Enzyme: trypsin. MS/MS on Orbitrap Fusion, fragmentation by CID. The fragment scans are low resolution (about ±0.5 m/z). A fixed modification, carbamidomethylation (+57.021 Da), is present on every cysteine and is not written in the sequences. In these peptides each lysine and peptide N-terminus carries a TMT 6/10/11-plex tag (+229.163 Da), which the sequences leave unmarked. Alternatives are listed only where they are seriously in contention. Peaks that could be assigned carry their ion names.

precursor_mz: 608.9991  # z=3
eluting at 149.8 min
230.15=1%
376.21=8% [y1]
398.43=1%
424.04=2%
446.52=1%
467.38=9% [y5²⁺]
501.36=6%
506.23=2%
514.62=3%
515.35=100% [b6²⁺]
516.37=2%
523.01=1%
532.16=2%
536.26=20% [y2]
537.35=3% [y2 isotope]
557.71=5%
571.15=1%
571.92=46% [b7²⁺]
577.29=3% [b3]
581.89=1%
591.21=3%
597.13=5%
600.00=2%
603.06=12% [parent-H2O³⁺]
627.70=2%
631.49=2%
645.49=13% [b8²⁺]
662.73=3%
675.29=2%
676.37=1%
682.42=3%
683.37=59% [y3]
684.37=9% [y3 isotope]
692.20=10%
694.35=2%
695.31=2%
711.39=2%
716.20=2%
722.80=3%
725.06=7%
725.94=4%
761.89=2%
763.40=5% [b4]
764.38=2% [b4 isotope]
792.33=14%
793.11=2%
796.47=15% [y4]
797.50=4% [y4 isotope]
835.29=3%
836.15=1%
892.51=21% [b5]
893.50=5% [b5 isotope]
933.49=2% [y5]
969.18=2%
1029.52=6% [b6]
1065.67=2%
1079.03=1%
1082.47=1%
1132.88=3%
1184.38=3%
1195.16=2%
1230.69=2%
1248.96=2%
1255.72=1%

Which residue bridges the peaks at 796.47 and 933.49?
The match is histidine (H): gap 137.02, residue mass 137.06.

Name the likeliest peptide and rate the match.
1) LYAWEHIFCK - almost certain, 99%